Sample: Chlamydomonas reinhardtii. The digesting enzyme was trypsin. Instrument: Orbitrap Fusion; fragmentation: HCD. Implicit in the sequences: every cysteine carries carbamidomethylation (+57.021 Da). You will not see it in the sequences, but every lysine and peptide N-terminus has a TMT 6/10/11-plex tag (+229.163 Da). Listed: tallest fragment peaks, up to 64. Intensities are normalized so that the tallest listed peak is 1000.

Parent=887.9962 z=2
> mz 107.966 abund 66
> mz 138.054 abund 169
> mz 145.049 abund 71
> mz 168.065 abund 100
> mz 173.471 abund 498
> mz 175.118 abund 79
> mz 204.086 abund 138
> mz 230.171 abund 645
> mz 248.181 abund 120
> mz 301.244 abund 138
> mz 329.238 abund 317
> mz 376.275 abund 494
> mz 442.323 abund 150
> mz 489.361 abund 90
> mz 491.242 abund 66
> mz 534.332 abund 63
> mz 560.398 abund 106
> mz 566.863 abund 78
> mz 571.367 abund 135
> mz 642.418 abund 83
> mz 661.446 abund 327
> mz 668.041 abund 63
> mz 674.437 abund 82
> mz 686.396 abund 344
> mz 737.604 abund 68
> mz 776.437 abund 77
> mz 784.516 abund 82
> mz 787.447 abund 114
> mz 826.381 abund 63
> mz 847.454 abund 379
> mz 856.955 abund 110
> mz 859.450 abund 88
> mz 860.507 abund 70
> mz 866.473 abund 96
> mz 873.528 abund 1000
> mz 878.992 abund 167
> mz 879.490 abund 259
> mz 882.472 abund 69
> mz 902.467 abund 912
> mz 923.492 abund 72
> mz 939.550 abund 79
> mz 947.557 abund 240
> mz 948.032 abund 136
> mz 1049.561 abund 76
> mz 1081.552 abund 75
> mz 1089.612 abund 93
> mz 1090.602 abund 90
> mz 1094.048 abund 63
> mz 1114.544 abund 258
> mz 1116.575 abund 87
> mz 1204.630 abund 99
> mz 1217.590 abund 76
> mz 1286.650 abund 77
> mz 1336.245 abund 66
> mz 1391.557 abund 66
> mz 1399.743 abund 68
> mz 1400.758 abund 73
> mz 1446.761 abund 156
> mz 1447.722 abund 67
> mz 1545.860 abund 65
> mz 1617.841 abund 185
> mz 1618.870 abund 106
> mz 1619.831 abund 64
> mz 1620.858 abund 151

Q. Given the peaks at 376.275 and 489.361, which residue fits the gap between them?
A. It works out to 113.086, which fits leucine or isoleucine (L/I) (residue mass 113.084).

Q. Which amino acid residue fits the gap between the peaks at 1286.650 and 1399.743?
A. Observed 113.093, residue mass 113.084, matched to leucine or isoleucine (L/I).

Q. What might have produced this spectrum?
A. VLEDTDPDTAIK (99%)

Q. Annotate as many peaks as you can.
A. whole tag (230.171); a1 (301.244); b1 (329.238); y1 (376.275); b2 (442.323); y2 (489.361); y3 (560.398); b3 (571.367); y4 (661.446); b4 (686.396); b5 (787.447); y6 (873.528); precursor-18^2+ (878.992); precursor-17^2+ (879.490); b6 (902.467); y8 (1089.612); b8 (1114.544); y9 (1204.630); b10 (1286.650); b11 (1399.743); b11 isotope (1400.758); y11 (1446.761)

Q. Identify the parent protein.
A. Gamma-soluble NSF attachment protein (CHLRE_08g385700v5, A0A2K3DIC8), residues 135 to 146.

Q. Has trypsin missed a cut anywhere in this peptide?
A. No missed sites.